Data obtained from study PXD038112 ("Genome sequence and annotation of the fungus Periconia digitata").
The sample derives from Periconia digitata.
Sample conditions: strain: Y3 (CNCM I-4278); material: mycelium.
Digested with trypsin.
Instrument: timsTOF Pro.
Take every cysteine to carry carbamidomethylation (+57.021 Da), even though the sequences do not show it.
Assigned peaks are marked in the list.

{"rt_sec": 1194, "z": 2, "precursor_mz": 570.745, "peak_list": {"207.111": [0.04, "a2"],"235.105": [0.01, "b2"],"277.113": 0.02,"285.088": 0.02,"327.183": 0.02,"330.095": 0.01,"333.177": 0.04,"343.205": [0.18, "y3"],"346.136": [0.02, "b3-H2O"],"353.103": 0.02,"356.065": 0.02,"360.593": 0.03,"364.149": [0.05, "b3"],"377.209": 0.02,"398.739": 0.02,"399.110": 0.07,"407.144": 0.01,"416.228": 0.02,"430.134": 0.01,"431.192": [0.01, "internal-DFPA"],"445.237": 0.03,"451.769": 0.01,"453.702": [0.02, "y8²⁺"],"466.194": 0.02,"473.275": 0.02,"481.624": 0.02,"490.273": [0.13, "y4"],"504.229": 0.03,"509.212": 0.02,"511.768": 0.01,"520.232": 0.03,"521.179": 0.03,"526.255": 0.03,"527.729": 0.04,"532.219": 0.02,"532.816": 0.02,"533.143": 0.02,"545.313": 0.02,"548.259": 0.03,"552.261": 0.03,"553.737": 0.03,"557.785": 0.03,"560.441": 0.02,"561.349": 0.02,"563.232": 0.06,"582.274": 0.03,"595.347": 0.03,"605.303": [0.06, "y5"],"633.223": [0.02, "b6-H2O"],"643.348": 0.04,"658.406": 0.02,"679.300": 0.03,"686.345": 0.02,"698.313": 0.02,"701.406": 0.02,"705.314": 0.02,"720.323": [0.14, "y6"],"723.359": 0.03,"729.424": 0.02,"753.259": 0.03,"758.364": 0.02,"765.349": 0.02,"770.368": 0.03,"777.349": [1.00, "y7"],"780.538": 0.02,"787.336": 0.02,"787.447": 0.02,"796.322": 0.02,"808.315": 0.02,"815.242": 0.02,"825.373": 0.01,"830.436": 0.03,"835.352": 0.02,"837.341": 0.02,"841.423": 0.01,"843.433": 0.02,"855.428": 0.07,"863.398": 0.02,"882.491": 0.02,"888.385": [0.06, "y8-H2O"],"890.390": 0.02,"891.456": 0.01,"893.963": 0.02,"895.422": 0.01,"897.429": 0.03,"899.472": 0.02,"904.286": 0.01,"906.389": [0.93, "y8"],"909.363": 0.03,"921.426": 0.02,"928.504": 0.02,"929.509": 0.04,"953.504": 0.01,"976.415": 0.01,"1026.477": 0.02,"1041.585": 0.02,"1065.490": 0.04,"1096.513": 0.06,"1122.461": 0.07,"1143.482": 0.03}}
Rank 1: SFEGDDFPAR, probability 99%
Molecular formula: C50H69N13O18 | Share of listed intensity explained: 56% | Backbone bonds with an ion: 6 of 9 | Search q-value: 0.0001 | Source protein: Ubiquitin carboxyl-terminal hydrolase (PDIGIT_LOCUS10014, A0A9W4UHZ7) | Position in protein: 205-214 | Species: Periconia digitata | Observed mass: 1139.475 Da